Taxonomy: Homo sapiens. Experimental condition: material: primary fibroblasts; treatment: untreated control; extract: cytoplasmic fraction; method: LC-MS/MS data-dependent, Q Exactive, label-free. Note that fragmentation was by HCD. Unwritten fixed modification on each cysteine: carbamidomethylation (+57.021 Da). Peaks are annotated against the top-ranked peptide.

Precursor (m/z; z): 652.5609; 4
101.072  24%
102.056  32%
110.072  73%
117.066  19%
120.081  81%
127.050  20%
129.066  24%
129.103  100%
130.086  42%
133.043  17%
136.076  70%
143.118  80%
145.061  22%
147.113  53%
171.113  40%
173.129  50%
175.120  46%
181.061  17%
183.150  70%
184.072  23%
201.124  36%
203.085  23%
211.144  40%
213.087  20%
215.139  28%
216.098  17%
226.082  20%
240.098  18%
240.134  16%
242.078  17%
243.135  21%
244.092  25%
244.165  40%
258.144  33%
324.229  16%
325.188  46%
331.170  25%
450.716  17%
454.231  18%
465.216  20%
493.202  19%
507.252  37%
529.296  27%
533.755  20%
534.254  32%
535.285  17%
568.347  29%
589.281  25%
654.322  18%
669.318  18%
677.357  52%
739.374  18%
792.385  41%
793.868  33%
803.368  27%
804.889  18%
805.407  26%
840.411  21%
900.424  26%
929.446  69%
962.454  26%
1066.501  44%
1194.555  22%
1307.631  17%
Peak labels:
ion	m/z
imm. Q	101.07
imm. E	102.06
imm. H	110.07
a(2)	117.07
b(2)-H2O	127.05
b(2)	145.06
y(1)	175.12
b(3)-H2O	184.07
internal AVS-H2O	240.13
internal AVS	258.14
internal PLN	325.19
internal PLNE	454.23
y(9)++	465.22
y(5)	507.25
y(10)++	533.76
y(11)-NH3++	589.28
y(12)++	654.32
y(7)	677.36
y(14)++	739.37
y(8)	792.39
y(15)++	804.89
y(16)++	840.41
y(9)	929.45
y(10)	1066.50
y(11)	1194.56
y(12)	1307.63
Potential peptides:
  GSGDSAPLNEAMAVLQHHDAVSGTSR - 0.90
Molecular formula: C106H171N35O40S | Matched intensity: 38% | Bonds covered: 12 of 25 | Source protein: Lysosomal alpha-mannosidase (MAN2B1, O00754) | Observed mass: 2606.214 Da | Order not shown by the fragments: G1-S2, G3-E10, A13-V14, A20-V21, S22-S25